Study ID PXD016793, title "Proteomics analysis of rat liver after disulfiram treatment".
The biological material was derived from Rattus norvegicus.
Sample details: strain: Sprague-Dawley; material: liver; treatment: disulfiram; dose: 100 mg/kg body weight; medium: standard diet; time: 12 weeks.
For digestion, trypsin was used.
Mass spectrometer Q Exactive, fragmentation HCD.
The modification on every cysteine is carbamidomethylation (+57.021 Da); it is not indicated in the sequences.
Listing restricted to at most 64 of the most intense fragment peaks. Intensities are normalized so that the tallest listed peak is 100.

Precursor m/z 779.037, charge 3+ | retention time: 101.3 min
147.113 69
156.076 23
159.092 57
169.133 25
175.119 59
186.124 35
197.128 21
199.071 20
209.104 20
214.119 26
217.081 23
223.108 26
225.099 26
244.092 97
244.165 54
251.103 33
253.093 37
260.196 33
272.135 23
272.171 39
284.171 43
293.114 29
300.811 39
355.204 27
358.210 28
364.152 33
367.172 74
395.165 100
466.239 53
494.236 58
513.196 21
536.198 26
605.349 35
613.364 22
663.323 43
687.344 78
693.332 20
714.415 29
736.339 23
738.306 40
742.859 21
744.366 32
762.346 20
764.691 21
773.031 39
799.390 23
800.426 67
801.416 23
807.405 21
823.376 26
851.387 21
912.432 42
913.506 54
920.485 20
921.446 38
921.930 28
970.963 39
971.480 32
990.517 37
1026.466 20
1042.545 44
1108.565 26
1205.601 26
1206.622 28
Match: not identified
Observed mass: 2334.089 Da